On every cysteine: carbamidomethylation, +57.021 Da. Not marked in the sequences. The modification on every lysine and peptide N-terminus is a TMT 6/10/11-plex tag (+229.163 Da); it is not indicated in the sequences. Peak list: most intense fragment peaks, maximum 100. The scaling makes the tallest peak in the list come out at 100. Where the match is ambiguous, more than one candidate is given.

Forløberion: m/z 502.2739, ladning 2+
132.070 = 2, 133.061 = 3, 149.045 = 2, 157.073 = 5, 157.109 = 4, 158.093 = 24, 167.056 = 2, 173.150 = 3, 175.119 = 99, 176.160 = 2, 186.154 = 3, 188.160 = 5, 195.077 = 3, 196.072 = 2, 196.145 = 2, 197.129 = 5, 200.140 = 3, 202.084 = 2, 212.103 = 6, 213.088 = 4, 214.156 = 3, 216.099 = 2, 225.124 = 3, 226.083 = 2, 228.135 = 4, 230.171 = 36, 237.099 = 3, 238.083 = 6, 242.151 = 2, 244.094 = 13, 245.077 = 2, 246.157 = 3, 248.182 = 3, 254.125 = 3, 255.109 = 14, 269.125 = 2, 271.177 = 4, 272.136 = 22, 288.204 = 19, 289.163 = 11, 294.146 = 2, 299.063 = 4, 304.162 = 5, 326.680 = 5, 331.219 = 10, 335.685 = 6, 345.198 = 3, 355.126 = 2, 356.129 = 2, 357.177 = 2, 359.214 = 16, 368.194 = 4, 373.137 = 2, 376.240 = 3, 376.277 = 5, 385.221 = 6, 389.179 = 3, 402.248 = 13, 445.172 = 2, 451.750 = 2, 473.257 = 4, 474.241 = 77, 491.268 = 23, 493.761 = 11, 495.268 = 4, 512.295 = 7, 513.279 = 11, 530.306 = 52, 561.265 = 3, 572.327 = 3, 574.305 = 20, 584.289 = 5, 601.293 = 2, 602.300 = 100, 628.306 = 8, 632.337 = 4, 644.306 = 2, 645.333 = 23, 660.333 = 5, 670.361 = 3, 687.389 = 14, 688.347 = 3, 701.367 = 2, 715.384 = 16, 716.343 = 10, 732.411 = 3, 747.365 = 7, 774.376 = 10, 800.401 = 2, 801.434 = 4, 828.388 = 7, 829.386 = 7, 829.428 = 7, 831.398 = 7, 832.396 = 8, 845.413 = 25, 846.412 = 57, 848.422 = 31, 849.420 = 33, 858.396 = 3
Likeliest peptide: EGGENIR
Reliability: 85%
Other possibilities: other [15%]
Mods: only the fixed ones | Calculated monoisotopic mass: 1002.5297 Da | Precursor mass error: +3.5 ppm | Share of listed intensity explained: 43% | Bonds covered: 5 of 6 | Protein: NEDD4-like E3 ubiquitin-protein ligase WWP2 (Wwp2, Q9DBH0) | Precursor neutral mass: 1002.533 Da | Order taken from the database: none
Identified fragments:
  175.12 y1
  288.20 y2
  402.25 y3
  645.33 y6
  359.21 b1
  473.26 b3
  602.30 b4
  716.34 b5
  829.43 b6
  157.11 y1-18
  158.09 y1-17
  271.18 y2-17
  385.22 y3-17
  513.28 y4-18
  628.31 y6-17
  584.29 b4-18
  331.22 a1
  574.31 a4
  688.35 a5
  801.43 a6
  493.76 precursor-17^2
  226.08 int GGE-18
  244.09 int GGE
  357.18 int ENI
  230.17 whole tag

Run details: Biological source: Mus musculus. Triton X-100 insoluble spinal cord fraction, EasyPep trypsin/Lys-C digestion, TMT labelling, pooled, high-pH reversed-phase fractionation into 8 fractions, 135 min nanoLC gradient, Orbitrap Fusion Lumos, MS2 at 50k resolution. The sample: material: spinal cord, Triton X-100 insoluble fraction; extract: 0.5% Triton X-100 insoluble fraction. Protein cleavage by trypsin. The mass spectrometer was Orbitrap Fusion Lumos.